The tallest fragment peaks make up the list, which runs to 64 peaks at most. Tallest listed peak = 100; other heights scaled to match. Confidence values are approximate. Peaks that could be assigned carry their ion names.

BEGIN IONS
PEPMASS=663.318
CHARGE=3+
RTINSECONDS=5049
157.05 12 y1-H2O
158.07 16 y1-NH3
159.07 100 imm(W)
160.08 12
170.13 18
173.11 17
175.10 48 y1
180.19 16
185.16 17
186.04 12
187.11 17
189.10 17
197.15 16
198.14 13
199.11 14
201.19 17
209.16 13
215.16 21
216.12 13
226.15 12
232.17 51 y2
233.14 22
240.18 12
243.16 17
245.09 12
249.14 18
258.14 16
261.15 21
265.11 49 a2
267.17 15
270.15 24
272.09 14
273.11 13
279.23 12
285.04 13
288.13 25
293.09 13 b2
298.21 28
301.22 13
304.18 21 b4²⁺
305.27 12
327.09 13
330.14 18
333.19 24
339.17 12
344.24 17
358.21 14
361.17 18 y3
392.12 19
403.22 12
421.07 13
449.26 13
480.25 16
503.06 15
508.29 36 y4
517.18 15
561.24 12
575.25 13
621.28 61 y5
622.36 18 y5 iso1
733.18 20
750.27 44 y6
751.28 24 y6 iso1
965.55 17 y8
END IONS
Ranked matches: {"YEWKATDESKELFEGR": "98%"}
Modifications: none
Bond coverage: 9 of 15
Species: Escherichia coli
Observed mass: 1986.932 Da
Residues whose order the peaks leave open: Y1-E2, W3-K4, A5-E8, S9-K10

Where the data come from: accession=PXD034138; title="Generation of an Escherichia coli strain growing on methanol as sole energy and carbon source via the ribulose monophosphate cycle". In terms of species, the sample is from Escherichia coli. Recorded for this sample: material: cells. Cleavage enzyme: trypsin. MS/MS acquired on Orbitrap Fusion Lumos. Fragment tolerance: 0.5 m/z.